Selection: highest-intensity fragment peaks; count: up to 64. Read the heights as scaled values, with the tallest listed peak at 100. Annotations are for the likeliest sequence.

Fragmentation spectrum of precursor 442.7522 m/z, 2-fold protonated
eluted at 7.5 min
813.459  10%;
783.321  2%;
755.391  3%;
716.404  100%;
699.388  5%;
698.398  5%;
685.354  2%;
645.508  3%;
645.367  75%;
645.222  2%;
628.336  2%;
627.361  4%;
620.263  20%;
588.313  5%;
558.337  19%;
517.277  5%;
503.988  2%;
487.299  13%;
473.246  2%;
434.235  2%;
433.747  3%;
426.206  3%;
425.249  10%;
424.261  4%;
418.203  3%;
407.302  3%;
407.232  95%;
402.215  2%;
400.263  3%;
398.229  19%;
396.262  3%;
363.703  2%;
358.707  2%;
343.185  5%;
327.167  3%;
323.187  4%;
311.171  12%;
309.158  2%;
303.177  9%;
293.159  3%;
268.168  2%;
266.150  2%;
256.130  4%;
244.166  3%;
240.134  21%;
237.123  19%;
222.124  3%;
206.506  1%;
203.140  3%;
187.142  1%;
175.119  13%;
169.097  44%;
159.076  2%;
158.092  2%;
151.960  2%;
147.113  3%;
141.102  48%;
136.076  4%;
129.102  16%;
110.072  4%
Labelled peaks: y1 +K 147.113 | y2 +P 244.166 | y3 +R 400.263 | y4 +S 487.299 | y5 +A 558.337 | y6 +S 645.367 | y6(2+) 323.187 | y7 +A 716.404 | y7(2+) 358.707 | y8 +P 813.459 | y8(2+) 407.232 | b2 +AP 169.097 | b3 +A 240.134 | b4 +S 327.167 | y1-H2O 129.102 | y6-H2O 627.361 | y6-NH3 628.336 | y7-H2O 698.398 | y8-H2O(2+) 398.229 | b3-H2O 222.124 | b4-H2O 309.158 | a2 141.102 | p-H2O(2+) 433.747 | p-NH3(2+) 434.235 | internal AS 159.076 | internal PAS 256.130
Shortlist:
* APASASRPK | 99%
Modified residues: none; Elemental formula: C37H65N13O12; Theoretical neutral mass: 883.4876 Da; Share of listed intensity explained: 76%; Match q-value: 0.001; Organism: Akkermansia muciniphila; Precursor neutral mass: 883.490 Da; Peptide ends: one end was not made by the enzyme

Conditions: The sample was prepared from Akkermansia muciniphila ATCC BAA-835. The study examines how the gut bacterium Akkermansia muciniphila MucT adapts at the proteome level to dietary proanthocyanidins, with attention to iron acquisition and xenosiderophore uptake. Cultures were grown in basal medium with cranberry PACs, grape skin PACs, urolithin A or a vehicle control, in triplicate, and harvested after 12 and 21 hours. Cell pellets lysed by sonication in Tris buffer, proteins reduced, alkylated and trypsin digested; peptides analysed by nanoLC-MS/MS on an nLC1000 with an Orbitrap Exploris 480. Sample details: strain: MucT (ATCC BAA-835); material: cells; medium: basal medium; treatment: vehicle control; time: 21 h. Protein cleavage by trypsin. Instrument used: Orbitrap Exploris 480. Fragmentation used: HCD.